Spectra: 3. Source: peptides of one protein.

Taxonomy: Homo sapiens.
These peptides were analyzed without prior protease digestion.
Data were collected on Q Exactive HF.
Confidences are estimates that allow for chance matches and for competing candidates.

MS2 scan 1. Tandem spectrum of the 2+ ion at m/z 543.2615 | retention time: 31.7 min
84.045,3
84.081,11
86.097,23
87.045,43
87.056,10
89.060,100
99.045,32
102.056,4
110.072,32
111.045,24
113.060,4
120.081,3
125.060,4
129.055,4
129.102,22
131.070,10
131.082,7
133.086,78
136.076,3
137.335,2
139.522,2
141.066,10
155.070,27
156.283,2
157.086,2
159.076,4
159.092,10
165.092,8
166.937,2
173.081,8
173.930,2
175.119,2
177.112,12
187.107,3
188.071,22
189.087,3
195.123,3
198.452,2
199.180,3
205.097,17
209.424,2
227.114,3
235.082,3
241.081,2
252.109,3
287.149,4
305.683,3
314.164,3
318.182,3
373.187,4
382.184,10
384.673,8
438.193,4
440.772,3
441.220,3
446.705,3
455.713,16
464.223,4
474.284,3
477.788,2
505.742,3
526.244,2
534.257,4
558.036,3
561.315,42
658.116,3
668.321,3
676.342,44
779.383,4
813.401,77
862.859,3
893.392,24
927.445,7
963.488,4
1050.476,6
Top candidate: GTNHDSRLW, probability 0.99
Fragment ions: 205.097 [y1 +W], 318.182 [y2 +L], 474.284 [y3 +R], 561.315 [y4 +S], 676.342 [y5 +D], 813.401 [y6 +H], 927.445 [y7 +N], 464.223 [y7++], 159.076 [b2 +GT], 384.673 [b7++], 441.220 [b8++ +L], 455.713 [y7-NH3++], 505.742 [y8-H2O++], 141.066 [b2-H2O], 131.082 [a2], 534.257 [precursor-H2O++], 86.097 [imm L/I], 87.056 [imm N], 110.072 [imm H], 159.092 [imm W]

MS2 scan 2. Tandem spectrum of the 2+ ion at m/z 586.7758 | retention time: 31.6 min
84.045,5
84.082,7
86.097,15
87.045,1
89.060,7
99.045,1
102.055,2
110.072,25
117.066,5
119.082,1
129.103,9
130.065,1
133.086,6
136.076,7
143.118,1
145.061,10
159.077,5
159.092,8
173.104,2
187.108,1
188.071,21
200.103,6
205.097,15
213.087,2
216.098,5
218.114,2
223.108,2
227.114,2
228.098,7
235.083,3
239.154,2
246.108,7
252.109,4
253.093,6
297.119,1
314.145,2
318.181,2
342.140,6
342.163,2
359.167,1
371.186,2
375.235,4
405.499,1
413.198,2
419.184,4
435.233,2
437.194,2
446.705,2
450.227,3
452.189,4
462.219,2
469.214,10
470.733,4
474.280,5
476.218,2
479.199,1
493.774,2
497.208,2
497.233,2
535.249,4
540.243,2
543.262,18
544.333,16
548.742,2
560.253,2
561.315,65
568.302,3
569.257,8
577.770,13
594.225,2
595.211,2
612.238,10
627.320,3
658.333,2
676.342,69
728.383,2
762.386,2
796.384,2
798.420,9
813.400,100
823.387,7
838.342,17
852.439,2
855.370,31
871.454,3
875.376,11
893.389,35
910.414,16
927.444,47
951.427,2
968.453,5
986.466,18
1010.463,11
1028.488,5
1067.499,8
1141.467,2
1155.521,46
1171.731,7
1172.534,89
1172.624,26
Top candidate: SGTNHDSRLW, probability 0.99
Fragment ions: 205.097 [y1 +W], 318.181 [y2 +L], 474.280 [y3 +R], 561.315 [y4 +S], 676.342 [y5 +D], 813.400 [y6 +H], 927.444 [y7 +N], 1028.488 [y8 +T], 543.262 [y9++ +G], 145.061 [b2 +SG], 246.108 [b3 +T], 497.208 [b5 +NH], 612.238 [b6 +D], 855.370 [b8 +SR], 968.453 [b9 +L], 658.333 [y5-H2O], 910.414 [y7-NH3], 1067.499 [y9-H2O], 228.098 [b3-H2O], 342.140 [b4-H2O], 479.199 [b5-H2O], 594.225 [b6-H2O], 595.211 [b6-NH3], 838.342 [b8-NH3], 419.184 [b8-H2O++], 951.427 [b9-NH3], 476.218 [b9-NH3++], 117.066 [a2], 218.114 [a3], 469.214 [a5], 577.770 [precursor-H2O++], 159.077 [GT internal], 216.098 [TN internal], 252.109 [NH internal], 253.093 [HD internal], 359.167 [DSR internal], 86.097 [imm L/I], 110.072 [imm H], 159.092 [imm W]

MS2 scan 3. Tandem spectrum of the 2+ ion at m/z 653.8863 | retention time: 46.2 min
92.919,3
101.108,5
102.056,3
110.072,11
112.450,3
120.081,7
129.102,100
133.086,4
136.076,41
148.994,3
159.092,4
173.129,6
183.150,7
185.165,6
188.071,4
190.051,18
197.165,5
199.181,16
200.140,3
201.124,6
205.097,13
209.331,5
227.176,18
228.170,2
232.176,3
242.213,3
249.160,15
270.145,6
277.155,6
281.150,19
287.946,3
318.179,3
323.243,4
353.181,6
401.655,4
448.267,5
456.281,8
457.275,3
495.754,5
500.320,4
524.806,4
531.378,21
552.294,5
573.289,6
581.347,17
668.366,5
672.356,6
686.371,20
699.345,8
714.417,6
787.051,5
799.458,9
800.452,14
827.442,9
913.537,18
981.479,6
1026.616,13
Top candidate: KVLDSEKLLYV, probability 0.99
Fragment ions: 281.150 [y2 +YV], 228.170 [b2 +KV], 456.281 [b4 +LD], 672.356 [b6 +SE], 800.452 [b7 +K], 913.537 [b8 +L], 457.275 [b8++], 1026.616 [b9 +L], 323.243 [b3-H2O], 448.267 [b8-H2O++], 101.108 [a1], 102.056 [imm E], 136.076 [imm Y]

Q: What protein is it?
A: Periplakin (PPL, O60437).